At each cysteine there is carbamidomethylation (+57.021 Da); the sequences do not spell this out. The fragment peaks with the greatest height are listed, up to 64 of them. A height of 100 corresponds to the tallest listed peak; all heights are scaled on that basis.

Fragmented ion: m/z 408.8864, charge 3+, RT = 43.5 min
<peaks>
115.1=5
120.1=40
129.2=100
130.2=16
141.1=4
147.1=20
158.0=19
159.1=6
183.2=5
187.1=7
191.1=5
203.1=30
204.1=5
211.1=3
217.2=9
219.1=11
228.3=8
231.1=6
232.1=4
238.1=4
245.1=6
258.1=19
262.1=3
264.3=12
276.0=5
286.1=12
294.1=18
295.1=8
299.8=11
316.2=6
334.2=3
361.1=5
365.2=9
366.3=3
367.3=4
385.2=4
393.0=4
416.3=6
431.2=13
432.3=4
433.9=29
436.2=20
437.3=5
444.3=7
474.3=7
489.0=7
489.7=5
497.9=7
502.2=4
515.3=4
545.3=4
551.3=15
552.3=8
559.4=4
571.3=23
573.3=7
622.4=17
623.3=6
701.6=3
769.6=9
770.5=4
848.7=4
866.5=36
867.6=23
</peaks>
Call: MVKPFADAAFK
Estimated probability: 0.99
Theoretical neutral mass: 1223.6373 Da
Error: +0.1 ppm
Share of listed intensity explained: 57%
Backbone bonds with an ion: 9 of 10
Measured neutral mass: 1223.637 Da
Residues the ladder does not order: M1-V2
Peak labels:
<peaks>
115.1=5 "n/a"
120.1=40 "imm. F"
129.2=100 "y1-H2O"
130.2=16 "n/a"
141.1=4 "n/a"
147.1=20 "y1"
158.0=19 "n/a"
159.1=6 "n/a"
183.2=5 "n/a"
187.1=7 "n/a"
191.1=5 "n/a"
203.1=30 "a2"
204.1=5 "n/a"
211.1=3 "n/a"
217.2=9 "n/a"
219.1=11 "n/a"
228.3=8 "n/a"
231.1=6 "b2"
232.1=4 "n/a"
238.1=4 "n/a"
245.1=6 "n/a"
258.1=19 "n/a"
262.1=3 "n/a"
264.3=12 "n/a"
276.0=5 "n/a"
286.1=12 "n/a"
294.1=18 "y2"
295.1=8 "n/a"
299.8=11 "n/a"
316.2=6 "n/a"
334.2=3 "n/a"
361.1=5 "n/a"
365.2=9 "y3"
366.3=3 "n/a"
367.3=4 "n/a"
385.2=4 "y7^2"
393.0=4 "n/a"
416.3=6 "n/a"
431.2=13 "b8^2"
432.3=4 "n/a"
433.9=29 "y8^2"
436.2=20 "y4"
437.3=5 "y4 M+1"
444.3=7 "n/a"
474.3=7 "n/a"
489.0=7 "n/a"
489.7=5 "n/a"
497.9=7 "y9^2"
502.2=4 "n/a"
515.3=4 "n/a"
545.3=4 "n/a"
551.3=15 "y5"
552.3=8 "n/a"
559.4=4 "n/a"
571.3=23 "n/a"
573.3=7 "n/a"
622.4=17 "y6"
623.3=6 "y6 M+1"
701.6=3 "n/a"
769.6=9 "y7"
770.5=4 "y7 M+1"
848.7=4 "n/a"
866.5=36 "y8"
867.6=23 "y8 M+1"
</peaks>

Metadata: Sample origin: Methylorubrum extorquens PA1. Recorded for this sample: strain: PA1; material: bacterial cells. Cleaved with trypsin. The instrument was Orbitrap Fusion, and the fragmentation method was HCD. MS2 resolution: low (0.5 m/z tolerance).